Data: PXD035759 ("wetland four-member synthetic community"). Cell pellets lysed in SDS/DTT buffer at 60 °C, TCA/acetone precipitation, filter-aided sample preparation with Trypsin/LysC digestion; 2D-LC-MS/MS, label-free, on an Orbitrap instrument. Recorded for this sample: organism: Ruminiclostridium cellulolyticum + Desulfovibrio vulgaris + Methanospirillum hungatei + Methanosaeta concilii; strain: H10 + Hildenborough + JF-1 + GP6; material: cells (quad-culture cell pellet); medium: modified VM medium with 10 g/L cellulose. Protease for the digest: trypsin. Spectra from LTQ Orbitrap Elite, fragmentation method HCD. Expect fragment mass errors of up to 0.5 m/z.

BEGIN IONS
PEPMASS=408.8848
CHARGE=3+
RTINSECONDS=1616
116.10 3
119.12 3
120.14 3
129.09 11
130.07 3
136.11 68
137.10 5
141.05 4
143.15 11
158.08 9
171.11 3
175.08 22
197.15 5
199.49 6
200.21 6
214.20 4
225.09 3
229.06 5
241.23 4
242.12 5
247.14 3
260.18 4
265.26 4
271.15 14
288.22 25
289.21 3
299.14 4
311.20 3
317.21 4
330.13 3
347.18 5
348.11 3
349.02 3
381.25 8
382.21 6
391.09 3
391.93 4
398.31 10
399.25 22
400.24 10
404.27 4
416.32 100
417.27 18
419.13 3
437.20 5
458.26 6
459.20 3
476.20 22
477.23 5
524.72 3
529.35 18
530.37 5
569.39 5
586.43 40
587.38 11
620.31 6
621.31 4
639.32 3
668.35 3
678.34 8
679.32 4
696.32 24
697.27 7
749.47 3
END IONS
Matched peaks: y3 (416.32) | Y immonium (136.11) | y5 (586.43) | y2 (288.22) | b6 (696.32) | y1 (175.08) | y3-NH3 (399.25) | b4 (476.20) | y3 isotope (417.27) | y4 (529.35) | y2-NH3 (271.15) | y5 isotope (587.38) | y3-H2O (398.31) | y1-NH3 (158.08) | b6-H2O (678.34) | b6 isotope (697.27) | b4-H2O (458.26) | b4 isotope (477.23) | b3 (347.18) | y4 isotope (530.37) | b2-H2O (242.12) | b2 (260.18) | b5 (639.32) | b3-NH3 (330.13) | y6 (749.47)
Interpretation: KMSEYGIQLR (confidence 99%)
Formula: C53H89N15O16S | Theoretical neutral mass: 1223.6332 Da | Explained intensity: 72% | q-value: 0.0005